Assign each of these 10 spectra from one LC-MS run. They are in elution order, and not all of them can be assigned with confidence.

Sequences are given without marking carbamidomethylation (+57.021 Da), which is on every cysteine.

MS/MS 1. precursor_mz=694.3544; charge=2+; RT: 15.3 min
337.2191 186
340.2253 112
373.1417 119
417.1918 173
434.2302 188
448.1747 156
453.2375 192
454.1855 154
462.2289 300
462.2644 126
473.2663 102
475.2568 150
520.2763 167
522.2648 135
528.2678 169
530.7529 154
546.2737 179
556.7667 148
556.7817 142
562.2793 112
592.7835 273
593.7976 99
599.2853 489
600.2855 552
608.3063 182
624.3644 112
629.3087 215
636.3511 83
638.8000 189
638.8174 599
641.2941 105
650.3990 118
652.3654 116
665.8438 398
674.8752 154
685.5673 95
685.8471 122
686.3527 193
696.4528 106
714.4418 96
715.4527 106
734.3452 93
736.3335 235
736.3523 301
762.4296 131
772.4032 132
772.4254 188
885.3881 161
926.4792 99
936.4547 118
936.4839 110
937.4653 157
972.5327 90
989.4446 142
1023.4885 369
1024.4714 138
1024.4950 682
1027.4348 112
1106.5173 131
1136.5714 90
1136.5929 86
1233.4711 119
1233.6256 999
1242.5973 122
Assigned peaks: 462.2289 y3 +WEK, 599.2853 y4 +H, 736.3523 y5 +H, 936.4547 y7 +SL, 1023.4885 y8 +S, 1136.5929 y9 +L, 1233.6256 y10 +P, 665.8438 y11++ +P, 652.3654 b7, 926.4792 b9 +HH, 556.7817 b10++ +W, 608.3063 y10-H2O++, 434.2302 b5-H2O, 624.3644 a7, 685.8471 prec-NH3++, 686.3527 prec-NH3++ iso1
Peptide: GPPLSSLHHWEK
Match confidence: high, 99%
Alternatives: none found
Modifications: none; Formula: C64H94N18O17; Monoisotopic mass: 1386.7044 Da; Cleavages seen: 9 of 11

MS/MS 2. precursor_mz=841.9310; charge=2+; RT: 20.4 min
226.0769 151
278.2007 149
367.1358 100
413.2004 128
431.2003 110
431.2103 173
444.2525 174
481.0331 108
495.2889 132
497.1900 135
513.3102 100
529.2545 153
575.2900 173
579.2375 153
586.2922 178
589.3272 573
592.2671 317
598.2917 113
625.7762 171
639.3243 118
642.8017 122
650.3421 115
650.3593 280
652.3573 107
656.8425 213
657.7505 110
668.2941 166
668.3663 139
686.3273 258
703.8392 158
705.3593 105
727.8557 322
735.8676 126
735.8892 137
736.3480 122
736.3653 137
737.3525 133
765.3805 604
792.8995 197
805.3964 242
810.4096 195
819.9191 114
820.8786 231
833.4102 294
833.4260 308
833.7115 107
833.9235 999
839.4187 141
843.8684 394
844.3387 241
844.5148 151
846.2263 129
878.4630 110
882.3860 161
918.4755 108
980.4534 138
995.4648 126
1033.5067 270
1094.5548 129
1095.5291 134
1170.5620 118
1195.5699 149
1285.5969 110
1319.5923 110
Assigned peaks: 589.3272 y5, 805.3964 y7 +TD, 918.4755 y8 +L, 1033.5067 y9 +N[Deamidated], 1170.5620 y10 +H, 642.8017 y11++ +N, 686.3273 y12++ +S, 735.8676 y13++ +V, 513.3102 b5, 650.3593 b6 +H, 765.3805 b7 +N[Deamidated], 878.4630 b8 +L, 1094.5548 b10 +TD, 1195.5699 b11 +T, 598.2917 b11++, 495.2889 b5-H2O, 639.3243 b12-NH3++, 833.4260 prec-NH3++, 431.2103 internal LTDT, 736.3653 y13++ iso1
Peptide: VIVSNHN[Deamidated]LTDTVQNK
Match confidence: high, 99%
Alternatives: none found
Modifications: deamidation on N7; Formula: C71H119N21O26; Monoisotopic mass: 1681.8635 Da; Cleavages seen: 9 of 14

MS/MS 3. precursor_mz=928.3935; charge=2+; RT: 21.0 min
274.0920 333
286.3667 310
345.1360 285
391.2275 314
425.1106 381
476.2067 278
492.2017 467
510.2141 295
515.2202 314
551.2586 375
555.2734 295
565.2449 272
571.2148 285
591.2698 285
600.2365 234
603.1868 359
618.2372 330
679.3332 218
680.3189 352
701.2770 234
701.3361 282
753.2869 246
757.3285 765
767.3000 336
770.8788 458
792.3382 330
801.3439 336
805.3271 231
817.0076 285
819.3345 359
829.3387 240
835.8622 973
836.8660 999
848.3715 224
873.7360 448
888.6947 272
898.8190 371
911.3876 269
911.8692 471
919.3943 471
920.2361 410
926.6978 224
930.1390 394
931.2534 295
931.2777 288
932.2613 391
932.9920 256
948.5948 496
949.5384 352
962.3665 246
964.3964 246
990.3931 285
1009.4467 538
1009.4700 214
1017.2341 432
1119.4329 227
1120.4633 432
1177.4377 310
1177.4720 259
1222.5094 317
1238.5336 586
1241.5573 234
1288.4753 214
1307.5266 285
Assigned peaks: 391.2275 y3 +MLK, 551.2586 y4 +C, 679.3332 y5 +Q, 1009.4467 y8 +N[Deamidated]SQ, 1238.5336 y10 +TQ, 345.1360 b4, 618.2372 b6 +CI, 962.3665 b9 +TQN[Deamidated], 1177.4720 b11 +SQ, 1120.4633 y9-NH3, 600.2365 b6-H2O, 701.2770 b7-H2O, 829.3387 b8-H2O, 1288.4753 b12-NH3, 919.3943 prec-H2O++
Peptide: GEGTCITQN[Deamidated]SQQCMLK
Match confidence: medium, 65%
Alternatives: GEGTCITQNSQ[Deamidated]QCMLK (very low, 10%); GEGTCITQNSQQ[Deamidated]CMLK (very low, 5%)

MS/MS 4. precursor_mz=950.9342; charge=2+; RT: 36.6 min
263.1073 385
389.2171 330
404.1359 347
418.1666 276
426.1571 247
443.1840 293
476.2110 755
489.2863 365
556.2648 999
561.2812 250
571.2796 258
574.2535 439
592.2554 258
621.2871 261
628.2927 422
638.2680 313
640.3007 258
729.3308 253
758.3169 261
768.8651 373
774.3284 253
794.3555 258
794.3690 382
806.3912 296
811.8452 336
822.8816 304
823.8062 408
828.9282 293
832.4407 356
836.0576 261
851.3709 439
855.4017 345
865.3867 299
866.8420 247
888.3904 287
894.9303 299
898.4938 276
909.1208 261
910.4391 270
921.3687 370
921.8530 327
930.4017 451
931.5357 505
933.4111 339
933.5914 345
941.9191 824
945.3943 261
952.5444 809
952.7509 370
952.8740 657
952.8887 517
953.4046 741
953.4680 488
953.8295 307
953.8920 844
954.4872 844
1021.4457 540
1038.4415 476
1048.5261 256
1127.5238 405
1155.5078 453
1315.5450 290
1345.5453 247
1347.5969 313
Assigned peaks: 592.2554 y5, 806.3912 y7 +LT, 1127.5238 y10 +YTG, 443.1840 b5, 556.2648 b6 +L, 774.3284 b7 +W[Dioxidation], 1038.4415 b9 +YT, 574.2535 y5-H2O, 426.1571 b5-NH3, 941.9191 prec-H2O++
Peptide: DAAGQLW[Dioxidation]YTGLTNSDTR
Match confidence: low, 40%
Alternatives: none found

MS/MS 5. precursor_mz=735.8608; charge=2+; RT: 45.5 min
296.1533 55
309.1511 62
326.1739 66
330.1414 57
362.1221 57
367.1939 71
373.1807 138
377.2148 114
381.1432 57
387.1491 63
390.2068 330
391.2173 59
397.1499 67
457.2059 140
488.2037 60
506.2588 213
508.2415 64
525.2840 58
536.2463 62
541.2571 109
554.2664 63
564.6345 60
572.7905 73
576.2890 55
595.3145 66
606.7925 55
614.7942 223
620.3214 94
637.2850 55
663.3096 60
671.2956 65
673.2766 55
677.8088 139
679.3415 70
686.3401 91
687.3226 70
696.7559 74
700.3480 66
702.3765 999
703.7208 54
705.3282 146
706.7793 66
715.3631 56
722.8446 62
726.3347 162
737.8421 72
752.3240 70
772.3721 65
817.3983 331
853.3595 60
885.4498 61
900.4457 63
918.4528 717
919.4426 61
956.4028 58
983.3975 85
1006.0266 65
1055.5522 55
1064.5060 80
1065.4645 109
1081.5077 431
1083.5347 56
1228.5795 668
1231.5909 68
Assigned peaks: 377.2148 y3 +MVK, 506.2588 y4 +E, 702.3765 y6 +PV, 817.3983 y7 +D, 918.4528 y8 +T, 1081.5077 y9 +Y, 541.2571 y9++, 1228.5795 y10 +F, 614.7942 y10++, 700.3480 y11++ +K[Carbamyl], 390.2068 b3 +AK[Carbamyl]F, 900.4457 y8-H2O, 1064.5060 y9-NH3, 373.1807 b3-NH3, 536.2463 b4-NH3, 637.2850 b5-NH3, 752.3240 b6-NH3, 457.2059 internal PVEM
Peptide: AK[Carbamyl]FYTDPVEMVK
Match confidence: fairly high, 90%
Alternatives: none found
Modifications: carbamylation on K2; Formula: C67H103N15O20S; Monoisotopic mass: 1469.7225 Da; Cleavages seen: 8 of 11

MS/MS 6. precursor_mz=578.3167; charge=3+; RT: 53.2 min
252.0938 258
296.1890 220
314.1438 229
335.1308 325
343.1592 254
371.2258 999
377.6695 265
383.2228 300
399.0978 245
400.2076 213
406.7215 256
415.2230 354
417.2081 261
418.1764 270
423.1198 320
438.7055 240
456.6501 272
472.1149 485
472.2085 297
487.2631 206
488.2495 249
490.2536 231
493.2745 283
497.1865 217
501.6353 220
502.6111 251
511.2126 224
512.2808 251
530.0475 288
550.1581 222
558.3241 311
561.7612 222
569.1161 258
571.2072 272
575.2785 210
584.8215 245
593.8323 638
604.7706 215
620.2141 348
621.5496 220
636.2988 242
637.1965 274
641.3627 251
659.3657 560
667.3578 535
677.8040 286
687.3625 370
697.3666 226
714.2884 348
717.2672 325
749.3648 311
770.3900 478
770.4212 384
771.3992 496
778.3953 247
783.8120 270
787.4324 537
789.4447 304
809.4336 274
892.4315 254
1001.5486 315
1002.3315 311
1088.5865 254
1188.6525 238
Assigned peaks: 558.3241 y6, 659.3657 y7 +T, 787.4324 y8 +Q, 1001.5486 y10 +TL, 1088.5865 y11 +S, 641.3627 y7-H2O, 770.3900 y8-NH3, 584.8215 y12-NH3++, 296.1890 b3-H2O, 383.2228 b4-H2O
Peptide: VTLSFPSTLQTGTGT[Dehydrated]LK
Match confidence: very low, 15%
Alternatives: VTLSFPSTLQTGT[Dehydrated]GTLK (very low, 15%)

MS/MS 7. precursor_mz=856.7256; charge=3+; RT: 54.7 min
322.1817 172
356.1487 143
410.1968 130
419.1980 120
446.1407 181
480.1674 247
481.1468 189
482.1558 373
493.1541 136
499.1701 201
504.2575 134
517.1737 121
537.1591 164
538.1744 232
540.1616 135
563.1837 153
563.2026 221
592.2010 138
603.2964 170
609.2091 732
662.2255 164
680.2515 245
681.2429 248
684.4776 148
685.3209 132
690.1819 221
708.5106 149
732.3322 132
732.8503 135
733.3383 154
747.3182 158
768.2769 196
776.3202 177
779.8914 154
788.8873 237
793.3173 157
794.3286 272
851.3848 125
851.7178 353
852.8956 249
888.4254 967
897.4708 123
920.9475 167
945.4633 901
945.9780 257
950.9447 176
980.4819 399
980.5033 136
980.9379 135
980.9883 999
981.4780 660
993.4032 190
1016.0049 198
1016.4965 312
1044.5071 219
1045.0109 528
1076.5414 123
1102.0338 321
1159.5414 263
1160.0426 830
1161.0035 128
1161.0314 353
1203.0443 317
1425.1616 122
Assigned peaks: 322.1817 y2 +FR, 1076.5414 y10, 852.8956 y15++, 888.4254 y16++ +A, 980.4819 y18++ +AL, 1016.0049 y19++ +A, 1044.5071 y20++ +G, 1102.0338 y21++ +D, 1159.5414 y22++ +N[Deamidated], 1203.0443 y23++ +S, 481.1468 b4, 538.1744 b5 +G, 609.2091 b6 +A, 680.2515 b7 +A, 793.3173 b8 +L, 993.4032 b10 +AE, 419.1980 y3-NH3, 662.2255 b7-H2O, 776.3202 b8-NH3, 1045.0109 y20++ iso1
Peptide: YSN[Deamidated]DGAALAELEEQAASADKPNFR
Match confidence: fairly high, 85%
Alternatives: none found
Modifications: deamidation on N3; Formula: C109H166N30O42; Monoisotopic mass: 2567.1776 Da; Cleavages seen: 12 of 23

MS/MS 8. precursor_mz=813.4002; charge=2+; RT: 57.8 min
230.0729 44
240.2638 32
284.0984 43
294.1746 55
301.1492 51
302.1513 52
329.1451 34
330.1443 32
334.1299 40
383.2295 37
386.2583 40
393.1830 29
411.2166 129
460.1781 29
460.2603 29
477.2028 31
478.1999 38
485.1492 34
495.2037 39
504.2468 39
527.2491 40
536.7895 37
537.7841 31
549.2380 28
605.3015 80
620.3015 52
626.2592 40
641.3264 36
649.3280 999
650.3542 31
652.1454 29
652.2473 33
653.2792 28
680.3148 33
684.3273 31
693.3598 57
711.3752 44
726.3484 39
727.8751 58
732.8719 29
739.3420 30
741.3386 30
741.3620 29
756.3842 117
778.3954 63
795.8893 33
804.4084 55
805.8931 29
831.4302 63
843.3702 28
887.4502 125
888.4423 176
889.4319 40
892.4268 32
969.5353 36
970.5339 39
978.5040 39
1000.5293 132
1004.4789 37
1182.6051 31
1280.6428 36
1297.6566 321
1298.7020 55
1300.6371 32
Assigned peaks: 294.1746 y2 +FK, 693.3598 y5 +WNV, 887.4502 y7 +GH, 1000.5293 y8 +I, 1297.6566 y11 +PEA, 649.3280 y11++, 230.0729 b3 +DGG, 329.1451 b4 +V, 739.3420 b8, 1182.6051 y10-H2O, 1280.6428 y11-NH3, 301.1492 a4, 804.4084 prec-H2O++, 411.2166 internal PEAI, 495.2037 internal GHWN, 605.3015 internal PEAIGH
Peptide: DGGVPEAIGHWNVFK
Match confidence: medium, 80%
Alternatives: none found

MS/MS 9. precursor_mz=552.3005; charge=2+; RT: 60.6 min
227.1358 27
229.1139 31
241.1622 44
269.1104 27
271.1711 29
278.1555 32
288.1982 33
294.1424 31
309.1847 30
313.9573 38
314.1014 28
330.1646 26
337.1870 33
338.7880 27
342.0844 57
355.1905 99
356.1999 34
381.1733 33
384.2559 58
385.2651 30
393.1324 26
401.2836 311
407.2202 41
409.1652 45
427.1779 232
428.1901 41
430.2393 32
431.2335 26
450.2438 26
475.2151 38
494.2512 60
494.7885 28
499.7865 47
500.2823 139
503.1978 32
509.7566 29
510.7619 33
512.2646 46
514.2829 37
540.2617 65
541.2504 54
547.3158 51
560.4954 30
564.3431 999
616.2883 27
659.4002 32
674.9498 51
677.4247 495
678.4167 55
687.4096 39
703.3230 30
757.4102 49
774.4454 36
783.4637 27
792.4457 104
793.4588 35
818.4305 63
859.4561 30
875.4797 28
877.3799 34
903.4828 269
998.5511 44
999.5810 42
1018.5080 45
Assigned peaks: 288.1982 y2 +LR, 401.2836 y3 +L, 564.3431 y4 +Y, 677.4247 y5 +I, 792.4457 y6 +D, 875.4797 y7 +T[Dehydrated], 494.7885 y8++ +L, 229.1139 b2 +DL, 427.1779 b4 +T[Dehydrated]D, 540.2617 b5 +I, 703.3230 b6 +Y, 271.1711 y2-NH3, 384.2559 y3-NH3, 547.3158 y4-NH3, 774.4454 y6-H2O, 294.1424 b3-H2O, 409.1652 b4-H2O, 512.2646 a5, 475.2151 internal T[Dehydrated]DIY
Peptide: DLT[Dehydrated]DIYLLR
Match confidence: medium, 75%
Alternatives: DLTD[Dehydrated]IYLLR (very low, 10%)

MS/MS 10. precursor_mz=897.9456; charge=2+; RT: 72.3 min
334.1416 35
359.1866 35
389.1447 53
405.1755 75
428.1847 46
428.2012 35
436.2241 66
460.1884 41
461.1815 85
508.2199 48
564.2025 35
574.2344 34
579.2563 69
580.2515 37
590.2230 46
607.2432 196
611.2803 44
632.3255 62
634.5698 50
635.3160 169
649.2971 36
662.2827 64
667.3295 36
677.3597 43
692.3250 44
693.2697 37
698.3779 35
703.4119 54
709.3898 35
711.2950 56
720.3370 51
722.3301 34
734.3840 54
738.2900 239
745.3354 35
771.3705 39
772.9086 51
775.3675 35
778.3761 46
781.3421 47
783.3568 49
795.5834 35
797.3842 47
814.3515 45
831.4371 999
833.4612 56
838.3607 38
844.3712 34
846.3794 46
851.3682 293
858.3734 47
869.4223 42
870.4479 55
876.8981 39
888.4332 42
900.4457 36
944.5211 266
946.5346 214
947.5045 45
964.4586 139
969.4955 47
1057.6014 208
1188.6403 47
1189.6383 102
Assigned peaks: 436.2241 y3 +NFR, 635.3160 y6 +GAA, 734.3840 y7 +V, 831.4371 y8 +P, 944.5211 y9 +L, 1057.6014 y10 +I, 1188.6403 y11 +M, 607.2432 b5, 738.2900 b6 +M, 851.3682 b7 +I, 964.4586 b8 +L, 590.2230 b5-NH3, 579.2563 a5, 389.1447 internal MQE
Peptide: AMQEFMILPVGAANFR
Match confidence: high, 99%
Alternatives: none found
Modifications: none; Formula: C81H127N21O21S2; Monoisotopic mass: 1793.8957 Da; Cleavages seen: 7 of 15

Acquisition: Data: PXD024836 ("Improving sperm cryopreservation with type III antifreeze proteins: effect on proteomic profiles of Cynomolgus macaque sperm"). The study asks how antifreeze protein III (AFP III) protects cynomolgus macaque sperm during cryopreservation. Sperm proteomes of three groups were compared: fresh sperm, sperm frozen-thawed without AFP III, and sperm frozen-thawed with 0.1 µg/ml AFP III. Sample conditions: organism: Macaca fascicularis; material: sperm. The proteins had been digested by trypsin. The instrument was timsTOF Pro.